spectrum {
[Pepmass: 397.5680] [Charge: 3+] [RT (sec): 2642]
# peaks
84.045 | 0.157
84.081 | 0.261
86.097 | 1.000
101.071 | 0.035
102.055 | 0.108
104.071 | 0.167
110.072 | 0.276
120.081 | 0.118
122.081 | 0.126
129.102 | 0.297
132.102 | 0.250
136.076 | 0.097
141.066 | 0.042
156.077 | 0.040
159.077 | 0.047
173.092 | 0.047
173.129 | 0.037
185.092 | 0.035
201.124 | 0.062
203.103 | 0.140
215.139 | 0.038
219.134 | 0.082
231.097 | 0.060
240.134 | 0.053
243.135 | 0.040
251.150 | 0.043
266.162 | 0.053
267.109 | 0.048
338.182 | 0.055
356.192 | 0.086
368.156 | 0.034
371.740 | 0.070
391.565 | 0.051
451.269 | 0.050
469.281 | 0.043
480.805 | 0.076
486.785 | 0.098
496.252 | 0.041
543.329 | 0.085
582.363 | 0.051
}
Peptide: TEHKILIHSL [near certain, 99%]
Modifications: none
Molecular formula: C54H91N15O15
Explained intensity: 69%
Bond coverage: 8 of 9
Organism: Homo sapiens
Precursor neutral mass: 1189.682 Da
Assignments:
132.10  y1 +L
219.13  y2 +S
356.19  y3 +H
469.28  y4 +I
582.36  y5 +L
480.81  y8(2+) +HKI
231.10  b2 +TE
368.16  b3 +H
496.25  b4 +K
486.79  b8(2+)
201.12  y2-H2O
338.18  y3-H2O
451.27  y4-H2O
203.10  a2
391.57  parent-H2O(3+)
251.15  int(IH)
266.16  int(HK)
267.11  int(EH)
84.05  Imm-E-H2O
84.08  Imm-K-NH3
86.10  Imm-L/I
102.06  Imm-E
110.07  Imm-H

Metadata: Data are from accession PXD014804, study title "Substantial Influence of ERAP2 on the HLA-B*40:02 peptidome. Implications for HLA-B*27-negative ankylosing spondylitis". Origin (species): Homo sapiens. Recorded for this sample: strain: HMy2.C1R transfected with HLA-B*40:02; material: B lymphoblastoid cells; extract: HLA class I-bound peptides (W6/32 immunoaffinity, acid elution). A protease was not used on the sample before the peptides were measured. Instrument and fragmentation method: Q Exactive, HCD.